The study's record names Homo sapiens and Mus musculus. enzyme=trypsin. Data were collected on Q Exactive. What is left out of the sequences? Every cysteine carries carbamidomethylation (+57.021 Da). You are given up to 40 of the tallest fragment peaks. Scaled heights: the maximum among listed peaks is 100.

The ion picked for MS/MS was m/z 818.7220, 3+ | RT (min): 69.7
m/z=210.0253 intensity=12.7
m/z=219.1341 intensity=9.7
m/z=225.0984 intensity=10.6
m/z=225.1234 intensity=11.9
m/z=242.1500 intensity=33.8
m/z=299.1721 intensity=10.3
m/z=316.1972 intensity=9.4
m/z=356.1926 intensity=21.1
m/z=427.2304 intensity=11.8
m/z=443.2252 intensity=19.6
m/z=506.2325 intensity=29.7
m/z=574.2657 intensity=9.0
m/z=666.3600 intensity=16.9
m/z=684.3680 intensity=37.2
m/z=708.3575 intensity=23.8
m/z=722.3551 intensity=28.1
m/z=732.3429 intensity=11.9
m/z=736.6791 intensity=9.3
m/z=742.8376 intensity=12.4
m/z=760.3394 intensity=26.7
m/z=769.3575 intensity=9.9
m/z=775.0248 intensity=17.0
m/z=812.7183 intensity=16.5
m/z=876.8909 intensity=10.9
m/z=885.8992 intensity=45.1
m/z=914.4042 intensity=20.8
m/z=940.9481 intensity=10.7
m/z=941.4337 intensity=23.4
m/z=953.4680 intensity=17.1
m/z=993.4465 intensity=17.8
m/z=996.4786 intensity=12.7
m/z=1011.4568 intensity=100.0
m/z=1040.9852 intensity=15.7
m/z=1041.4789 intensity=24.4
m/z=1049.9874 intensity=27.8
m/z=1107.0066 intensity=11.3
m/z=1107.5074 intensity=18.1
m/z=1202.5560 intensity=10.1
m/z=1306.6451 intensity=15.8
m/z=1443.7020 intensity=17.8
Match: LQGQKEPGDQGPAHPPGADMSHSL (0.99)
Modifications: none
Theoretical neutral mass: 2453.1394 Da
Share of listed intensity explained: 79%
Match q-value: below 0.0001
Measured neutral mass: 2453.144 Da
Fragment ions:
m/z=210.0253 intensity=12.7 label=n/a
m/z=219.1341 intensity=9.7 label=y2
m/z=225.0984 intensity=10.6 label=internal SH
m/z=225.1234 intensity=11.9 label=b2-NH3
m/z=242.1500 intensity=33.8 label=b2
m/z=299.1721 intensity=10.3 label=b3
m/z=316.1972 intensity=9.4 label=n/a
m/z=356.1926 intensity=21.1 label=y3
m/z=427.2304 intensity=11.8 label=b4
m/z=443.2252 intensity=19.6 label=y4
m/z=506.2325 intensity=29.7 label=y10++
m/z=574.2657 intensity=9.0 label=y5
m/z=666.3600 intensity=16.9 label=b6-H2O
m/z=684.3680 intensity=37.2 label=b6
m/z=708.3575 intensity=23.8 label=n/a
m/z=722.3551 intensity=28.1 label=b14++
m/z=732.3429 intensity=11.9 label=n/a
m/z=736.6791 intensity=9.3 label=n/a
m/z=742.8376 intensity=12.4 label=y15-NH3++
m/z=760.3394 intensity=26.7 label=n/a
m/z=769.3575 intensity=9.9 label=n/a
m/z=775.0248 intensity=17.0 label=n/a
m/z=812.7183 intensity=16.5 label=prec-H2O+++
m/z=876.8909 intensity=10.9 label=y18-H2O++
m/z=885.8992 intensity=45.1 label=y18++
m/z=914.4042 intensity=20.8 label=y9
m/z=940.9481 intensity=10.7 label=b19++
m/z=941.4337 intensity=23.4 label=n/a
m/z=953.4680 intensity=17.1 label=b9
m/z=993.4465 intensity=17.8 label=y10-H2O
m/z=996.4786 intensity=12.7 label=n/a
m/z=1011.4568 intensity=100.0 label=y10
m/z=1040.9852 intensity=15.7 label=b21-H2O++
m/z=1041.4789 intensity=24.4 label=b21-NH3++
m/z=1049.9874 intensity=27.8 label=b21++
m/z=1107.0066 intensity=11.3 label=y22++
m/z=1107.5074 intensity=18.1 label=y22++ isotope
m/z=1202.5560 intensity=10.1 label=n/a
m/z=1306.6451 intensity=15.8 label=b13
m/z=1443.7020 intensity=17.8 label=b14